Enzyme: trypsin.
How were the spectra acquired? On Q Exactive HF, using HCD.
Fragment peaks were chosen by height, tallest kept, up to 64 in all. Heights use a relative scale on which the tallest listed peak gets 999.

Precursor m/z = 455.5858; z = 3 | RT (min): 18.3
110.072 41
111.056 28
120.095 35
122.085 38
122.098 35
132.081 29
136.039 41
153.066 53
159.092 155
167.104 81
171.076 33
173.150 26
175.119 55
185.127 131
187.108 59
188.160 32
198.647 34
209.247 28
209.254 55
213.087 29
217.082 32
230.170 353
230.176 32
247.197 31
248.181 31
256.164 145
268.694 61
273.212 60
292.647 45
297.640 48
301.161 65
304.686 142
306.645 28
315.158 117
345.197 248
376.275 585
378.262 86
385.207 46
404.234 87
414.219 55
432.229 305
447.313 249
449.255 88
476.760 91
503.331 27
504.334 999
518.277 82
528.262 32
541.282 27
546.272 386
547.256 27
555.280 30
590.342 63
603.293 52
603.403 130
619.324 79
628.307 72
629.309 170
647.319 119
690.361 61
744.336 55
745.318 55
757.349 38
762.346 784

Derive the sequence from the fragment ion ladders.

The precursor sits at m/z 455.5858 with charge 3+, so the neutral mass is 1363.736 Da.

From a start of water plus a proton (19.018), the y ions read from the C-terminal end:
y1 376.275: +357.257 = K(+229.16)
y2 447.313: +71.038 = A
y3 504.334: +57.021 = G
y4 603.403: +99.069 = V
Last y ion to MH+: 761.34 = a gap of unknown composition

Reading from the N-terminal end, the b series starts at a proton (1.007):
b1 345.197: +344.190 = D with the terminal +229.16
b2 432.229: +87.032 = S
b3 546.272: +114.043 = N
b4 647.319: +101.047 = T
b5 762.346: +115.027 = D

The matched sequence, [TMT6plex]-DSNTDVGAK[TMT6plex], has a theoretical mass of 1363.735 Da.

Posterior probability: 99%
Annotated peaks: 217.08 -> internal TD, 230.17 -> whole tag, 345.20 -> b1, 376.28 -> y1, 404.23 -> a2, 414.22 -> b2-H2O, 432.23 -> b2, 447.31 -> y2, 504.33 -> y3, 518.28 -> a3, 528.26 -> b3-H2O, 546.27 -> b3, 603.40 -> y4, 619.32 -> a4, 629.31 -> b4-H2O, 647.32 -> b4, 744.34 -> b5-H2O, 745.32 -> b5-NH3, 762.35 -> b5